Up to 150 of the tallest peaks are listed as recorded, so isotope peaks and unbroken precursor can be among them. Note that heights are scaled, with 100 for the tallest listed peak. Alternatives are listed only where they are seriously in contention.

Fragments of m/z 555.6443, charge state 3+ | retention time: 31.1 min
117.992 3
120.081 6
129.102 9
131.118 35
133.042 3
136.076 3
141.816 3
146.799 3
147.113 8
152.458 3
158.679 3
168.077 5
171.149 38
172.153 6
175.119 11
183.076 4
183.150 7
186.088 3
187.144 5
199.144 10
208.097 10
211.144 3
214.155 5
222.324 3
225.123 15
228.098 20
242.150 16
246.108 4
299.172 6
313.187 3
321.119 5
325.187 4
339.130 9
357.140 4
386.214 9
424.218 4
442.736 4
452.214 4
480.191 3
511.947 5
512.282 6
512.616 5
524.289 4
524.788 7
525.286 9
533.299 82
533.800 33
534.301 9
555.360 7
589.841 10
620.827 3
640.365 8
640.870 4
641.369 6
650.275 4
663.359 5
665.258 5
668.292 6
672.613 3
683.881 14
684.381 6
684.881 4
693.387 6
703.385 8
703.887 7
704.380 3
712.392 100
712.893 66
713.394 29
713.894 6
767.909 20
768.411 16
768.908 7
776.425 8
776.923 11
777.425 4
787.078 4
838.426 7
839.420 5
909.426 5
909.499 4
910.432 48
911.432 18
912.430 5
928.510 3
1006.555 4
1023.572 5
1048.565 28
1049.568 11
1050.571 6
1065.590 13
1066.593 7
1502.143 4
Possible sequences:
#1 IQGSTIPINQARPNR: 99%
Mods: none | Molecular formula: C70H121N25O22 | Explained intensity: 64% | Taxon: Dicentrarchus labrax
Fragment ions: y1 +R = 175.119 | y3 +PN = 386.214 | y9 = 1065.590 | y9^2 = 533.299 | y10^2 +I = 589.841 | y12^2 +ST = 683.881 | y13^2 +G = 712.392 | y14^2 +Q = 776.425 | b2 +IQ = 242.150 | b3 +G = 299.172 | b12^2 = 640.365 | y4-17 = 525.286 | y7-17 = 838.426 | y9-17 = 1048.565 | y9-17^2 = 524.788 | y13-18^2 = 703.385 | y14-17^2 = 767.909 | b2-17 = 225.123 | a2 = 214.155 | internal IP-28 = 183.150 | internal QG = 186.088 | internal IP = 211.144 | internal GST-18 = 228.098 | internal GST = 246.108 | internal PIN = 325.187 | y9^2 M+1 = 533.800 | y9^2 M+2 = 534.301 | b12^2 M+1 = 640.870 | b12^2 M+2 = 641.369 | y12^2 M+1 = 684.381 | y12^2 M+2 = 684.881 | y13-18^2 M+1 = 703.887 | y13^2 M+1 = 712.893 | y13^2 M+2 = 713.394 | y13^2 M+3 = 713.894 | y14-17^2 M+1 = 768.411 | y14-17^2 M+2 = 768.908 | y14^2 M+1 = 776.923 | y14^2 M+2 = 777.425 | y9-17 M+1 = 1049.568 | y9-17 M+2 = 1050.571 | y9 M+1 = 1066.593

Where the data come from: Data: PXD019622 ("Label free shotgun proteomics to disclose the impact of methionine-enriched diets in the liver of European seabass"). The sample was obtained from Dicentrarchus labrax. The sample: material: liver; time: 85 days of feeding. Digestion: trypsin. The mass spectrometer was Q Exactive.